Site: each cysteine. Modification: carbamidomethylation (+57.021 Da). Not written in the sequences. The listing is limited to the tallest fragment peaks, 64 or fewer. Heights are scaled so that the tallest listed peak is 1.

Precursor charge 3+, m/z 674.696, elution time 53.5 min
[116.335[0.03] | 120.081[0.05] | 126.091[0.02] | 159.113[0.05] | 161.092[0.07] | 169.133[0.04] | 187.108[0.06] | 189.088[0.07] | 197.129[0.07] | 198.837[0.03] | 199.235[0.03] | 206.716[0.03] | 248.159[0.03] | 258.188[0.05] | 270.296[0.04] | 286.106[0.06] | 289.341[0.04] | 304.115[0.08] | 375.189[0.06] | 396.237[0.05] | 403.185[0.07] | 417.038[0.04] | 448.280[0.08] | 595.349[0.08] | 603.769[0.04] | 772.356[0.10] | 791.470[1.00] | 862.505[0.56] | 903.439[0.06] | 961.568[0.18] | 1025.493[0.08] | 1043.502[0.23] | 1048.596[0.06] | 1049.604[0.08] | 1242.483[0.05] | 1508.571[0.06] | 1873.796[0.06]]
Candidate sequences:
1. TSDVSQATLASVAPVFTVTK | 0.99
PTMs: none; Elemental formula: C89H148N22O31; Intensity explained: 84%; Protein match: Magnesium transporter MRS2 homolog, mitochondrial (MRS2, Q9HD23); Position in protein: 71-90; Taxon: Homo sapiens; Neutral mass: 2021.066 Da
Labelled peaks: 120.081 [F immonium], 159.113 [int(VS-CO)], 161.092 [a2], 169.133 [int(PV-CO)], 187.108 [int(VS)], 189.088 [b2], 197.129 [int(PV)], 248.159 [y2], 286.106 [b3-H2O], 304.115 [b3], 375.189 [a4], 396.237 [y7(2+)], 403.185 [b4], 448.280 [y4], 595.349 [y5], 772.356 [b8-H2O], 791.470 [y7], 862.505 [y8], 903.439 [b9], 961.568 [y9], 1043.502 [b11-H2O], 1048.596 [y10], 1049.604 [y10+i]

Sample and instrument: The sample originates from Homo sapiens. The peptides result from digestion with trypsin. Fragmentation type: HCD.